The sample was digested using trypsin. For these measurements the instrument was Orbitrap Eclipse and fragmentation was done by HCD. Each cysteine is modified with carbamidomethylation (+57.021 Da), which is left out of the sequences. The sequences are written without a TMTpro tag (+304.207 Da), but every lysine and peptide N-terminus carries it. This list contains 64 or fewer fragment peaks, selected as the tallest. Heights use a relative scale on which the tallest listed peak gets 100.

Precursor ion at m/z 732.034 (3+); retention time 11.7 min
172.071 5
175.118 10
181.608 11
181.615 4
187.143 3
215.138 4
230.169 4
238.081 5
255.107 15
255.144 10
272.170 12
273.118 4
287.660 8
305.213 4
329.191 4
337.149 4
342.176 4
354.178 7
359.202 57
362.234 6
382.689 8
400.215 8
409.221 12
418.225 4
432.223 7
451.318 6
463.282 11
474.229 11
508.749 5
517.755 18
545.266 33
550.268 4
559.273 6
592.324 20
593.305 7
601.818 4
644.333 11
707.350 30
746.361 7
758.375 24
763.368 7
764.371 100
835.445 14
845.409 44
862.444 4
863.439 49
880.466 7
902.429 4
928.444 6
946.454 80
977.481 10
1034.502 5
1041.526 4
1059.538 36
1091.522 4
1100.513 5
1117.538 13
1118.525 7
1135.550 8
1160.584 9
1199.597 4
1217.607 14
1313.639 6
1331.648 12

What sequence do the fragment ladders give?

The precursor m/z of 732.034 at charge 3+ translates to a neutral mass of 2193.080 Da.

y series, C-terminal residue first, counted from water plus a proton (19.018):
y1 175.118: +156.100 = R
y2 272.170: +97.052 = P
y3 359.202: +87.032 = S
y4 474.229: +115.027 = D
y5 545.266: +71.037 = A
y6 644.333: +99.067 = V
y7 758.375: +114.042 = N
y8 845.409: +87.034 = S
y9 946.454: +101.045 = T
y10 1059.538: +113.084 = L/I
y11 1160.584: +101.046 = T
y12 1217.607: +57.023 = G
y13 1331.648: +114.041 = N
Step from the final y ion to the whole peptide (MH+): 862.44 = a gap, not read here

b ions read from the N-terminal end; the starting point is a proton (1.007):
b1 362.234: +361.227 = G with the terminal +304.21
b2 463.282: +101.048 = T
b3 592.324: +129.042 = E
b4 707.350: +115.026 = tentatively D
b5 764.371: +57.021 = G
b6 863.439: +99.068 = V
b7 977.481: +114.042 = N
b8 1034.502: +57.021 = G
b9 1135.550: +101.048 = T

Putting the steps together: GTE<gap 115.026>GVNGTLTSNVADSPR. This is not a full sequence. Leu and Ile weigh the same, so both are written L.

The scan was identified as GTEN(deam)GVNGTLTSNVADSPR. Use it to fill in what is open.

115.026 Da is N(deam), whose residues add up to 115.027.
Total: 2193.083 Da calculated, 2193.080 Da from the precursor.

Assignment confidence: 99%
What each peak is:
- 172.071: NG internal
- 175.118: y1
- 187.143: TL-CO internal
- 215.138: TL internal
- 255.107: NGT-H2O internal
- 255.144: y2-NH3
- 272.170: y2
- 273.118: NGT internal
- 305.213: whole tag
- 342.176: y3-NH3
- 359.202: y3
- 362.234: b1
- 463.282: b2
- 474.229: y4
- 545.266: y5
- 592.324: b3
- 644.333: y6
- 707.350: b4
- 746.361: b5-H2O
- 758.375: y7
- 764.371: b5
- 835.445: a6
- 845.409: y8
- 863.439: b6
- 928.444: y9-H2O
- 946.454: y9
- 977.481: b7
- 1034.502: b8
- 1041.526: y10-H2O
- 1059.538: y10
- 1117.538: b9-H2O
- 1118.525: b9-NH3
- 1135.550: b9
- 1160.584: y11
- 1199.597: y12-H2O
- 1217.607: y12
- 1313.639: y13-H2O
- 1331.648: y13